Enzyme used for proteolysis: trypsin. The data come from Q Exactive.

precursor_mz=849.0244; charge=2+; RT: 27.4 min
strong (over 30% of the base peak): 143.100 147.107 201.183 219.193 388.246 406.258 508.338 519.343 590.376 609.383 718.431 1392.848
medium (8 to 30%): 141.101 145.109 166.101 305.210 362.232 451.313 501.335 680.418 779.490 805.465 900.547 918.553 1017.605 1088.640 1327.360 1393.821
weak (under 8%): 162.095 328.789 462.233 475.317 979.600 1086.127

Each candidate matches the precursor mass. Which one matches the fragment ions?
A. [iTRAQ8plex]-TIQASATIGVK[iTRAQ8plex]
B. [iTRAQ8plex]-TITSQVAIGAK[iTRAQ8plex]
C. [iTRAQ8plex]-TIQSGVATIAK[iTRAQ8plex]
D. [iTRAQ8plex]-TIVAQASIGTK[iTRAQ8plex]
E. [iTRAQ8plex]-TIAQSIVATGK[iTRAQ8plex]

Final answer: E, [iTRAQ8plex]-TIAQSIVATGK[iTRAQ8plex]. The b and y ions that match come to 6 for A, 3 for B, 3 for C, 5 for D and 14 for E.

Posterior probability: 99%
Peak annotations: y1 = 451.313, y2 = 508.338, y3 = 609.383, y4 = 680.418, y5 = 779.490, y7 = 979.600, b1 = 406.258, b2 = 519.343, b3 = 590.376, b4 = 718.431, b5 = 805.465, b6 = 918.553, b7 = 1017.605, b8 = 1088.640, b2-H2O = 501.335, b6-H2O = 900.547, whole tag = 305.210